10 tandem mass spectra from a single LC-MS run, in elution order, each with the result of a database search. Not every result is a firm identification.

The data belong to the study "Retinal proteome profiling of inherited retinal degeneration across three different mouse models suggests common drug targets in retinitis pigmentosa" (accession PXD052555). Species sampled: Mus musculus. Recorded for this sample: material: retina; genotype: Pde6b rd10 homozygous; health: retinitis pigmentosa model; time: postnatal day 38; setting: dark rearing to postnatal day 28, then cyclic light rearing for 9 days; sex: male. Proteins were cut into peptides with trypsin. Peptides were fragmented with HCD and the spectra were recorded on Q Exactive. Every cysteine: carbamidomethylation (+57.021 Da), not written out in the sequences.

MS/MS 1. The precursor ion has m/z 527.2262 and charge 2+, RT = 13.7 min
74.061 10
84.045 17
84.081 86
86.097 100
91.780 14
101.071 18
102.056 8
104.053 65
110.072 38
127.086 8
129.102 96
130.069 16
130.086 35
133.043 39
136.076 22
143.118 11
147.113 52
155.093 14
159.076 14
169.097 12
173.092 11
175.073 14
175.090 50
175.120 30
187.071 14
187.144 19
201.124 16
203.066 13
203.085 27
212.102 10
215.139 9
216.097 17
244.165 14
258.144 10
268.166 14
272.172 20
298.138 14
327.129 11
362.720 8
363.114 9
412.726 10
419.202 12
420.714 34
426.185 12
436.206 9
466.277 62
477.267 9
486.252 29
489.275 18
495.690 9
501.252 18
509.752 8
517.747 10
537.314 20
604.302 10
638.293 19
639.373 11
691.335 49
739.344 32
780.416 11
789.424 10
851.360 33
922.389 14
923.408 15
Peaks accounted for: y(1)+ = 175.120 | y(4)+ = 489.275 | y(5)+ = 604.302 | y(6)+ = 691.335 | y(7)+ = 851.360 | y(7)++ = 426.185 | b(2)+ = 203.085 | b(3)+ = 363.114 | a(2)+ = 175.090 | Imm-T = 74.061 | Imm-M = 104.053 | Imm-C(cam) = 133.043
Rank 1: MACSDNTVR
Probability: 99%
Alternatives: none close
Elemental formula: C39H68N14O16S2 | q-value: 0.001 | Protein's organism: Mus musculus

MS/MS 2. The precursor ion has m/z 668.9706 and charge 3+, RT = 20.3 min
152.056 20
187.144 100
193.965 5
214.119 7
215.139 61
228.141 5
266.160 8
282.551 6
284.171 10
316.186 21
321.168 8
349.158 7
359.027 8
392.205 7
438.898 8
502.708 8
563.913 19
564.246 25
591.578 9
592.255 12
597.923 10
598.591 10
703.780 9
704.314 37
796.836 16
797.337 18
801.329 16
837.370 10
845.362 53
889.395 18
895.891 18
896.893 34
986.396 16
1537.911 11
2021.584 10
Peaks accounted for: y(2)+ = 284.171 | y(5)+ = 704.314 | y(7)+ = 889.395 | y(14)++ = 796.836 | y(15)++ = 845.362 | y(15)+++ = 563.913 | y(16)++ = 895.891 | b(2)+ = 215.139 | b(3)+ = 316.186 | y(2)-H2O+ = 266.160 | a(2)+ = 187.144 | PGGH internal = 349.158 | y(15)+++ isotope = 564.246 | y(14)++ isotope = 797.337
Rank 1: TLTPGGHAEHDGQPYCHK
Probability: 90%
Alternatives: none close
Elemental formula: C85H125N27O28S | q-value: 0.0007 | Protein's organism: Mus musculus

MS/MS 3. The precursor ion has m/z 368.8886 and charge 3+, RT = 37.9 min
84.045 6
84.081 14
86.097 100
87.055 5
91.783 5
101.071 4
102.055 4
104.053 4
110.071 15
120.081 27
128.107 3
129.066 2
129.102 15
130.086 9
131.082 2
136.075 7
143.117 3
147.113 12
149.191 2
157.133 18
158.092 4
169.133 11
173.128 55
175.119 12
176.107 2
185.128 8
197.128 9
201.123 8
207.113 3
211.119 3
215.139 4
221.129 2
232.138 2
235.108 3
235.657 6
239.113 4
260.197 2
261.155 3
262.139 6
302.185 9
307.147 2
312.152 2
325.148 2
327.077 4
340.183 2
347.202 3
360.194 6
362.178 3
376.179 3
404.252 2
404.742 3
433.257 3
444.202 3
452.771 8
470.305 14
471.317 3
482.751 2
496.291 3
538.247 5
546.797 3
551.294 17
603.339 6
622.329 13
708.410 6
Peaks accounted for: y(1)+ = 175.119 | y(4)+ = 470.305 | y(4)++ = 235.657 | y(6)+ = 708.410 | y(7)++ = 404.252 | y(8)++ = 452.771 | y(8)+++ = 302.185 | b(2)+ = 201.123 | y(1)-NH3+ = 158.092 | a(2)+ = 173.128 | PV-CO internal = 169.133 | PV internal = 197.128 | TH-CO internal = 211.119 | TH internal = 239.113 | HPVV internal = 433.257 | Imm-L/I = 86.097 | Imm-H = 110.071
Rank 1: SLPVTHPVVR
Probability: 55%
Alternatives: something else, 45%

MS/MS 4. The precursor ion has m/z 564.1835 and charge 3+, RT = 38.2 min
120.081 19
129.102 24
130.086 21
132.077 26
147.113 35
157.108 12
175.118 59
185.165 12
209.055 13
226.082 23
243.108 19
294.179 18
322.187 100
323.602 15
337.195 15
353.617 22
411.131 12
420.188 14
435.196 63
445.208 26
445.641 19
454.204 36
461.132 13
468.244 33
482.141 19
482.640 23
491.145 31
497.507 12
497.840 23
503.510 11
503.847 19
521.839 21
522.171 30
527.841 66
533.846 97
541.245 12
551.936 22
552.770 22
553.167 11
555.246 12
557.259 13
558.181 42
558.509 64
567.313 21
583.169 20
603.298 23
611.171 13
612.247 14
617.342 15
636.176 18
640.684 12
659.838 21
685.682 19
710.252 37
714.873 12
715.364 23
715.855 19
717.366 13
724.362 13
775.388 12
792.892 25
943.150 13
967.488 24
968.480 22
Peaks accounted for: y(1)+ = 175.118 | y(2)+ = 322.187 | y(5)++ = 353.617 | y(6)++ = 411.131 | y(7)++ = 491.145 | b(3)+ = 435.196 | b(5)+ = 710.252 | y(1)-H2O+ = 157.108 | y(7)-H2O++ = 482.141 | prec-H2O+++ = 558.181 | prec-NH3+++ = 558.509 | Imm-F = 120.081
Rank 1: RYDCDCDCADFR with a calcium ion in place of two protons (+37.947 Da) (unlocalised)
Probability: 90%
Alternatives: none close
Protein's organism: Mus musculus

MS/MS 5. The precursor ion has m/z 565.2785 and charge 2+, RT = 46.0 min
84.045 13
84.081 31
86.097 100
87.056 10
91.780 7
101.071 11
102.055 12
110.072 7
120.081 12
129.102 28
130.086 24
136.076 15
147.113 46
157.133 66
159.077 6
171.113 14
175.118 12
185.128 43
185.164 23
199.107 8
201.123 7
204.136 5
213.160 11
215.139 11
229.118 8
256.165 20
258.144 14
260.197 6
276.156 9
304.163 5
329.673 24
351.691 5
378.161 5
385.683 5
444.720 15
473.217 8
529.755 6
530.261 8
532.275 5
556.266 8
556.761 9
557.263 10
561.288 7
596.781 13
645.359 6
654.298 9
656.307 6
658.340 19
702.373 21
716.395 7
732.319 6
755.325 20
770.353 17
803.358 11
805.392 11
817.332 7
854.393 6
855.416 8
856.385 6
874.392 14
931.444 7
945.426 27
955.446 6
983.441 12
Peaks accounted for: y(1)+ = 147.113 | y(2)+ = 276.156 | y(6)+ = 732.319 | y(7)+ = 803.358 | y(8)+ = 874.392 | y(9)+ = 945.426 | y(9)++ = 473.217 | y(10)++ = 529.755 | b(2)+ = 185.128 | b(3)+ = 256.165 | b(8)+ = 755.325 | b(9)+ = 854.393 | b(10)+ = 983.441 | y(1)-H2O+ = 129.102 | y(1)-NH3+ = 130.086 | y(2)-H2O+ = 258.144 | y(8)-H2O+ = 856.385 | a(2)+ = 157.133 | a(10)+ = 955.446 | prec-H2O++ = 556.266 | prec-NH3++ = 556.761 | VE-CO internal = 201.123 | VE internal = 229.118 | Imm-E-H2O = 84.045 | Imm-K-NH3 = 84.081 | Imm-L/I = 86.097 | Imm-E = 102.055 | Imm-Y = 136.076 | y(10)++ isotope = 530.261 | prec-NH3++ isotope = 557.263
Rank 1: ALAAAGYDVEK + a sodium ion in place of a proton (+21.982 Da) (site open)
Probability: 90%
Alternatives: none close

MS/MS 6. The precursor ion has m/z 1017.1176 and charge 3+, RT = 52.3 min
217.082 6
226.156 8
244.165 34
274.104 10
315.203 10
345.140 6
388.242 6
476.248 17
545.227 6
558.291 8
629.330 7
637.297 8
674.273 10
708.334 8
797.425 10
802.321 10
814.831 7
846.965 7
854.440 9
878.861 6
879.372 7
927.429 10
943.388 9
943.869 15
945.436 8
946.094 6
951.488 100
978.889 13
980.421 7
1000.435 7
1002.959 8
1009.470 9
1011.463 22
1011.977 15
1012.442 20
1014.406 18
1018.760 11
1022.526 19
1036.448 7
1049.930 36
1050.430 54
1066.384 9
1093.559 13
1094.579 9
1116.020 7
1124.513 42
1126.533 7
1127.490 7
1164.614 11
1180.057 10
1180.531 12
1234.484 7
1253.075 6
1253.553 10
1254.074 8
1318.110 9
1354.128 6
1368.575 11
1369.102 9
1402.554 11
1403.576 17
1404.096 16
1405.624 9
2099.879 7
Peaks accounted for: y(2)+ = 244.165 | y(3)+ = 315.203 | y(6)+ = 558.291 | y(7)+ = 629.330 | y(9)+ = 797.425 | y(10)+ = 854.440 | y(11)+ = 951.488 | y(11)++ = 476.248 | y(12)+ = 1022.526 | y(13)+ = 1093.559 | y(14)+ = 1164.614 | y(24)++ = 1124.513 | y(26)++ = 1253.075 | b(2)+ = 217.082 | b(3)+ = 274.104 | b(4)+ = 345.140 | b(6)+ = 545.227 | b(7)+ = 674.273 | b(8)+ = 802.321 | b(10)+ = 1066.384 | b(12)+ = 1234.484 | b(14)+ = 1402.554 | y(2)-H2O+ = 226.156 | y(24)-NH3++ = 1116.020 | y(25)-NH3++ = 1180.057 | prec-NH3+++ = 1011.463
Rank 1: SEGAAEEQPEPAPAPEQEAAAPGPAAGGEAPK plus a potassium ion in place of a proton (+37.956 Da), site not determined
Probability: 90%
Alternatives: none close
Protein's organism: Mus musculus

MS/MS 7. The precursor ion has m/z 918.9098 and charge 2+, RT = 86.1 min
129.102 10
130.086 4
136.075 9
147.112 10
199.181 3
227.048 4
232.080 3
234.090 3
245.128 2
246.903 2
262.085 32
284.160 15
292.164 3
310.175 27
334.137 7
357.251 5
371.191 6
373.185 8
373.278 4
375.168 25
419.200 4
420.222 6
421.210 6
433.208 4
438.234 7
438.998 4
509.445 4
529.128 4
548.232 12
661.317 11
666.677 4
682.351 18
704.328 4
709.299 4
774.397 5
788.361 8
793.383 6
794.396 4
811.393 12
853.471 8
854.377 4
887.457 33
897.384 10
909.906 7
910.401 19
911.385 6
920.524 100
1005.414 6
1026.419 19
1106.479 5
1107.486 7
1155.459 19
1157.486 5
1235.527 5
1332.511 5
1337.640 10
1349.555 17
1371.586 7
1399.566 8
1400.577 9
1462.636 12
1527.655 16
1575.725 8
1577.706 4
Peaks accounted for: y(1)+ = 147.112 | y(2)+ = 310.175 | y(3)+ = 438.234 | y(5)+ = 682.351 | y(6)+ = 811.393 | y(8)+ = 1005.414 | y(9)+ = 1106.479 | y(10)+ = 1235.527 | y(11)+ = 1349.555 | y(12)+ = 1462.636 | y(13)+ = 1575.725 | y(13)++ = 788.361 | b(2)+ = 262.085 | b(3)+ = 375.168 | b(9)+ = 1026.419 | b(10)+ = 1155.459 | b(12)+ = 1399.566 | b(13)+ = 1527.655 | y(1)-H2O+ = 129.102 | y(1)-NH3+ = 130.086 | y(2)-H2O+ = 292.164 | y(3)-H2O+ = 420.222 | y(3)-NH3+ = 421.210 | y(6)-H2O+ = 793.383 | y(11)-NH3+ = 1332.511 | a(2)+ = 234.090 | a(12)+ = 1371.586 | prec-H2O++ = 909.906 | prec-NH3++ = 910.401 | PF internal = 245.128 | PFQ internal = 373.185 | Imm-Y = 136.075 | b(12)+ isotope = 1400.577
Rank 1: TCLLNETGDEPFQYK with a sodium ion in place of a proton (+21.982 Da); the site is not settled
Probability: 90%
Alternatives: none close

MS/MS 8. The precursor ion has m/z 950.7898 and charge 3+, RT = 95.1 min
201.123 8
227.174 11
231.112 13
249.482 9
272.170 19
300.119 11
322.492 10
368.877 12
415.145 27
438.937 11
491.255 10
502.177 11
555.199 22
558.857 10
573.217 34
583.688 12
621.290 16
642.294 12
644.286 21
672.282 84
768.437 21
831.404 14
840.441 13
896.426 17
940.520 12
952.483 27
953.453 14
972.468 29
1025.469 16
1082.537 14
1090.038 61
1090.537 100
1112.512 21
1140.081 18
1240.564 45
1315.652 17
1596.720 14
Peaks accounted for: y(2)+ = 272.170 | y(9)+ = 896.426 | y(10)+ = 1025.469 | y(11)+ = 1112.512 | y(13)+ = 1240.564 | y(17)+ = 1596.720 | y(23)++ = 1090.038 | b(3)+ = 300.119 | b(4)+ = 415.145 | b(5)+ = 502.177 | b(6)+ = 573.217 | b(7)+ = 672.282 | b(6)-H2O+ = 555.199 | a(7)+ = 644.286 | SL internal = 201.123 | y(23)++ isotope = 1090.537
Rank 1: PSDDSAVPLTSLAGEAVGASEGTSAGNHPR
Probability: 90%
Alternatives: none close
Elemental formula: C117H188N36O47 | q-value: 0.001 | Protein's organism: Mus musculus

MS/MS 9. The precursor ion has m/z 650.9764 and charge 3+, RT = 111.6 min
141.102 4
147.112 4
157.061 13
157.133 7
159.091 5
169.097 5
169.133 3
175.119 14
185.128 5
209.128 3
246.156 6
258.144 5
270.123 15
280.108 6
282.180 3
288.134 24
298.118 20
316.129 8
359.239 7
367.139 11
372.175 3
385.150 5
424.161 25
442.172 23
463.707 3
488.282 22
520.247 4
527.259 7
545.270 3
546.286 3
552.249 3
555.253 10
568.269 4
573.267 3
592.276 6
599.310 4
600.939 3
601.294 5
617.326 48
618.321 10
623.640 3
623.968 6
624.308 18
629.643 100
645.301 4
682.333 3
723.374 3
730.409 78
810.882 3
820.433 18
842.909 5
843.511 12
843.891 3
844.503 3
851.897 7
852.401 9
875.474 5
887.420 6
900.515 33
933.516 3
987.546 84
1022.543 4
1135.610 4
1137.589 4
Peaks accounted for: y(1)+ = 175.119 | y(6)+ = 624.308 | y(7)+ = 723.374 | y(8)+ = 820.433 | y(9)+ = 933.516 | b(2)+ = 185.128 | a(2)+ = 157.133 | prec-CH4SO+++ = 629.643 | prec-NH3+++ = 645.301
Rank 1: LAMQEFM(ox)ILPVGASSFR plus a calcium ion in place of two protons (+37.947 Da), site not determined
Probability: 25%
Alternatives: LAM(ox)QEFMILPVGASSFR plus a calcium ion in place of two protons (+37.947 Da), site not determined, 10%; something else, 65%
The doubt is over which residue is modified.

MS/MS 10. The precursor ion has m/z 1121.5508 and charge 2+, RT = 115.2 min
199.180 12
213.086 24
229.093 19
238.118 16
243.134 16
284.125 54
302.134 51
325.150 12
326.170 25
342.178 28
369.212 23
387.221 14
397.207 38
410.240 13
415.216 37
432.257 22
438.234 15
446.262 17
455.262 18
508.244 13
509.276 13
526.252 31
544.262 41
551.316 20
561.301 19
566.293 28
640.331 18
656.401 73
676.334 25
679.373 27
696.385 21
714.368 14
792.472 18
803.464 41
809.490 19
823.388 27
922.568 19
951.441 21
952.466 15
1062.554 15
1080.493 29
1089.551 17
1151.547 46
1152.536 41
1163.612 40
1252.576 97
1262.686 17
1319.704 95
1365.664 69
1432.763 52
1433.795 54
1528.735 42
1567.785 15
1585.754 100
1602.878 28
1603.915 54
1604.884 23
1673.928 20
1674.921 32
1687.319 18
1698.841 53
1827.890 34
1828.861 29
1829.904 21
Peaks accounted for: y(3)+ = 432.257 | y(4)+ = 561.301 | y(5)+ = 676.334 | y(6)+ = 823.388 | y(7)+ = 951.441 | y(8)+ = 1080.493 | y(9)+ = 1151.547 | y(10)+ = 1252.576 | y(11)+ = 1365.664 | y(12)+ = 1528.735 | y(13)+ = 1585.754 | y(14)+ = 1698.841 | y(15)+ = 1827.890 | b(3)+ = 302.134 | b(4)+ = 415.216 | b(5)+ = 544.262 | b(7)+ = 714.368 | b(2)-H2O+ = 213.086 | b(3)-H2O+ = 284.125 | b(4)-H2O+ = 397.207 | b(5)-H2O+ = 526.252 | a(4)+ = 387.221 | IE internal = 243.134
Rank 1: ETAIELGYLTAEQFDEWVK
Probability: 99%
Alternatives: none close
Elemental formula: C103H152N22O34 | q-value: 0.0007